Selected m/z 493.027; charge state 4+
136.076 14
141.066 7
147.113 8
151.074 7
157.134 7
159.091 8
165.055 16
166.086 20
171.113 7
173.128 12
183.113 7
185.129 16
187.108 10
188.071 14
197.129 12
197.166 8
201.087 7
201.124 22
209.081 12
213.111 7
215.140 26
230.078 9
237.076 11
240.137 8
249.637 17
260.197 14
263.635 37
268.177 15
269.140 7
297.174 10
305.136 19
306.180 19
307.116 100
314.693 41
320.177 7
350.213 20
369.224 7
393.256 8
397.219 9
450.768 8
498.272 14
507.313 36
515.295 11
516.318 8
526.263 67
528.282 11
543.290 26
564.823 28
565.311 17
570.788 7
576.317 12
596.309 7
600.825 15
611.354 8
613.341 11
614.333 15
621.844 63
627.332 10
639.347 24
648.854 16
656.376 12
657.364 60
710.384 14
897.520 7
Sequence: KREELANDVERIREVL - almost certain
Mods: none
Elemental formula: C83H145N27O28
Theoretical neutral mass: 1968.0752 Da
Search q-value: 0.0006
Taxon: Nitrospira moscoviensis
Residues whose order the peaks leave open: R2-E4, R11-I12, R13-V15
Fragment ions:
- y4, 516.318
- y6++, 393.256
- y8++, 507.313
- y9++, 564.823
- y10++, 621.844
- y11++, 657.364
- y15+++, 614.333
- b4, 543.290
- b5, 656.376
- b9++, 528.282
- b15+++, 613.341
- y7-NH3, 897.520
- y11-NH3++, 648.854
- b2-NH3, 268.177
- b3-NH3, 397.219
- b4-NH3, 526.263
- b4-NH3++, 263.635
- b5-NH3, 639.347
- b5-NH3++, 320.177
- b6-NH3, 710.384
- a4, 515.295
- internal LA-CO, 157.134
- internal LA, 185.129
- internal ND, 230.078

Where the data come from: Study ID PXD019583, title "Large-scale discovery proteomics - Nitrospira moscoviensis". Sample origin: Nitrospira moscoviensis. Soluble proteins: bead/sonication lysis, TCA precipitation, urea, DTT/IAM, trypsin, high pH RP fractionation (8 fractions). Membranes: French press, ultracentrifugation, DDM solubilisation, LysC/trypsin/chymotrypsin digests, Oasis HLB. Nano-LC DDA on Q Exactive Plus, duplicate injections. Sample details: strain: M-1; genome: NZ_CP011801.1; material: cells; medium: NOB mineral salts medium with nitrite; setting: membrane bioreactor, steady state; extract: membrane protein fraction (DDM solubilised). Digestion was done with chymotrypsin.